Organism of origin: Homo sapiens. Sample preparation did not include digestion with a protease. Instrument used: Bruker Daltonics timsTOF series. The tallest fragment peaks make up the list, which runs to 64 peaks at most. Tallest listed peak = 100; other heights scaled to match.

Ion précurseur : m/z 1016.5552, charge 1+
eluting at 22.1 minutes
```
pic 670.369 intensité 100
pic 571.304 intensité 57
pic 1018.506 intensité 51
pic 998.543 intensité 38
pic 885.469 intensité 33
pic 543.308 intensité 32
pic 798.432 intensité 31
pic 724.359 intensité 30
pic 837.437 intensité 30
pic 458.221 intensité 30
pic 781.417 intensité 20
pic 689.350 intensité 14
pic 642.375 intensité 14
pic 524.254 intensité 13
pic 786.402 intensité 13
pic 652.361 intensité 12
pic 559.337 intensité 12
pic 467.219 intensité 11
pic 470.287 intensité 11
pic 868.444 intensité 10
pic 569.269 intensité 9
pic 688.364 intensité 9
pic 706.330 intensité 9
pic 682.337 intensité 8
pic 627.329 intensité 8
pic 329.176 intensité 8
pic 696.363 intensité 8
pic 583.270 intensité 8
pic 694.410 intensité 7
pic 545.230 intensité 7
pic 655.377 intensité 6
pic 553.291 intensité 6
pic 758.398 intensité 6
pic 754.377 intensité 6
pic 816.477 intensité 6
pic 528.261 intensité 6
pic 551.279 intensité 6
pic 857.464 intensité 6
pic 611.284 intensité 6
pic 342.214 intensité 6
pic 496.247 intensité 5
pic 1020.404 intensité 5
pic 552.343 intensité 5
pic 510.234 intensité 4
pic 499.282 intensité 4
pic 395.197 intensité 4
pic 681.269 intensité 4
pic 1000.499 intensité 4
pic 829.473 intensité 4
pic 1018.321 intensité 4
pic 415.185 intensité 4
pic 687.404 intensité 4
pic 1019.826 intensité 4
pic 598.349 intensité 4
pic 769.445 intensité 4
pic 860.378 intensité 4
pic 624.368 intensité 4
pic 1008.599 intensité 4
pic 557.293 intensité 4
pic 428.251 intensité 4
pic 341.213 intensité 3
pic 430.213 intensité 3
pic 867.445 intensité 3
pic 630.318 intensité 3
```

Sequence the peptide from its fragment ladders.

Precursor record: m/z 1016.5552 | charge 1+ | neutral mass 1015.548 Da.

b series from the N-terminal end, starting value H+ (1.007):
b? 329.176: +328.169 = an open gap
b? 458.221: +129.045 = E
b? 571.304: +113.083 = L/I
b? 670.369: +99.065 = V
b? 798.432: +128.063 = Q
b? 885.469: +87.037 = S
End of the b ladder to MH+ - H2O: 113.08 = L/I

Sequence with mass gaps: {328.169}ELVQSL. L = Leu or Ile.

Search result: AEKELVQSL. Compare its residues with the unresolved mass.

328.169 = AEK (calculated 328.175)
The whole peptide comes to 1015.555 Da, against 1015.548 measured.

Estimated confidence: very strong, 99%
Labelled peaks: 670.369 b6 | 571.304 b5 | 998.543 precursor-H2O | 885.469 b8 | 543.308 a5 | 798.432 b7 | 458.221 b4 | 781.417 b7-NH3 | 642.375 a6 | 652.361 b6-H2O | 559.337 y5 | 470.287 KELV internal | 868.444 b8-NH3 | 329.176 b3 | 553.291 b5-H2O | 816.477 y7 | 857.464 a8 | 428.251 y4-H2O | 341.213 LVQ internal | 867.445 b8-H2O